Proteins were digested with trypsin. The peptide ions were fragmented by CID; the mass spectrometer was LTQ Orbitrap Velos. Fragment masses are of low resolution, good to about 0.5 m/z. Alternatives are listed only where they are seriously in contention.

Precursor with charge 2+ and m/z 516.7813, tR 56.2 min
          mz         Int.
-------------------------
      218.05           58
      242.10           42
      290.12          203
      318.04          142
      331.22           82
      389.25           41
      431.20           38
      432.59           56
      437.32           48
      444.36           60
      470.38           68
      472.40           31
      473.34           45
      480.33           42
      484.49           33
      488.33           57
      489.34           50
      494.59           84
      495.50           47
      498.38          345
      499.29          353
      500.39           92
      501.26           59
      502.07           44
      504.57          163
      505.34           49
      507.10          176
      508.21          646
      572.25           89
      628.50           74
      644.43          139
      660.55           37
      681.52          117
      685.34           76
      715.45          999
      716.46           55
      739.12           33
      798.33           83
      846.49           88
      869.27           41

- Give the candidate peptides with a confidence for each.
  WMAEALLAK [confident]

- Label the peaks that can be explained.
  218.05 is y(2), 331.22 is y(3), 444.36 is y(4), 644.43 is y(6), 715.45 is y(7), 846.49 is y(8), 318.04 is b(2), 389.25 is b(3), 498.38 is y(5)-NH3, 572.25 is b(5)-NH3, 685.34 is b(6)-NH3, 290.12 is a(2), 508.21 is parent-H2O²⁺, 716.46 is y(7) M+1

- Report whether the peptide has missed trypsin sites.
  Zero.

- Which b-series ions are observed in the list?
  b2 and b3.

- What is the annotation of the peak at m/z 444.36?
  The peak at m/z 444.36 is y(4): the last 4 residues (LLAK), charge 1+.